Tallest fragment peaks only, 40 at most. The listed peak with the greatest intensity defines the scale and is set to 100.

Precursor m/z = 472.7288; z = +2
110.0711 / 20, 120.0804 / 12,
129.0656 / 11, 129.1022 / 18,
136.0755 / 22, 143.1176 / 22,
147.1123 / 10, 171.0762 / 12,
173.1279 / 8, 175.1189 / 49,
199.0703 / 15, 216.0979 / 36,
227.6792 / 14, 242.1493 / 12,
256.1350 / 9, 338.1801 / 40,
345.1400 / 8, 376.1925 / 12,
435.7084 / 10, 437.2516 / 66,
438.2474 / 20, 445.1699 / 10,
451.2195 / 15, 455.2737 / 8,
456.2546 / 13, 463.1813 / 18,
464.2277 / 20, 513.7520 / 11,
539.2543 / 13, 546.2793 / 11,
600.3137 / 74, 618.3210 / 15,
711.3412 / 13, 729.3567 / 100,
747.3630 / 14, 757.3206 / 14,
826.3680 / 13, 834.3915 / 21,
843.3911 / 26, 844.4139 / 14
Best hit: TNEYVYR
Match probability: 0.99
Molecular formula: C42H61N11O14; Calculated monoisotopic mass: 943.4399 Da; Precursor error: +3.3 ppm; Protein: Glucosidase 2 subunit beta (PRKCSH, P14314); Species: Homo sapiens; Neutral mass: 943.443 Da; Termini: one end was not made by the enzyme; Residues whose order the peaks leave open: none
Peak assignments:
136.0755 → Y immonium
175.1189 → y(1)
199.0703 → b(2)-NH3
216.0979 → b(2)
338.1801 → y(2)
345.1400 → b(3)
437.2516 → y(3)
600.3137 → y(4)
711.3412 → y(5)-H2O
729.3567 → y(5)
826.3680 → y(6)-NH3
843.3911 → y(6)

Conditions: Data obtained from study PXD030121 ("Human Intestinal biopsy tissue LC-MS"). The sample is from Homo sapiens. Conditions of this sample: material: colon biopsy tissue; clinical group: severe ulcerative colitis; treatment: none (no infliximab history). The peptides result from digestion with trypsin. Instrument: Orbitrap Exploris 480 (fragmentation by HCD).